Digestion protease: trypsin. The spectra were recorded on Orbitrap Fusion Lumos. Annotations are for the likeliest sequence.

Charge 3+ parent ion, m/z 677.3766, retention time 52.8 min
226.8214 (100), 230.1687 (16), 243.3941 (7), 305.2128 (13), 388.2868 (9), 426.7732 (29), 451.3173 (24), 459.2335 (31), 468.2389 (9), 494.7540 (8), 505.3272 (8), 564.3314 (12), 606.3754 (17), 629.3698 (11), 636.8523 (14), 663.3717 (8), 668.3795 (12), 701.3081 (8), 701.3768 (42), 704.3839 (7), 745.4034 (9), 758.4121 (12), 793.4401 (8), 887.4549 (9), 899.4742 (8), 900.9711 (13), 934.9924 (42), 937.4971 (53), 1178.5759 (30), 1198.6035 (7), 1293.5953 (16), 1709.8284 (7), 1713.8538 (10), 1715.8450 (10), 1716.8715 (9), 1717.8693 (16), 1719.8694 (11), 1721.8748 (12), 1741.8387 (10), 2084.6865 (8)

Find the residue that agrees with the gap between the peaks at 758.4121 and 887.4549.
The interval measures 129.0428 and matches glutamate (E), residue mass 129.0426.

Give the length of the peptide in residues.
A total of 12 residues.

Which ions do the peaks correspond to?
629.37 y6; 758.41 y7 +E; 887.45 y8 +E; 1178.58 y10 +QY; 1293.60 y11 +N(+0.98); 426.77 b2++ +(+304.21)-K(+304.21)N(+0.98); 636.85 b5++ +QYE; 701.38 b6++ +E; 793.44 b8++ +IA; 305.21 intact tag

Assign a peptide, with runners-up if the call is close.
(+304.21)-K(+304.21)N(+0.98)QYEEIAQAAR, probability 99%

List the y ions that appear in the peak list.
y6, y7, y8, y10 and y11.

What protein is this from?
fructose-bisphosphate aldolase (fba, Q6MKP8), residues 146 to 157.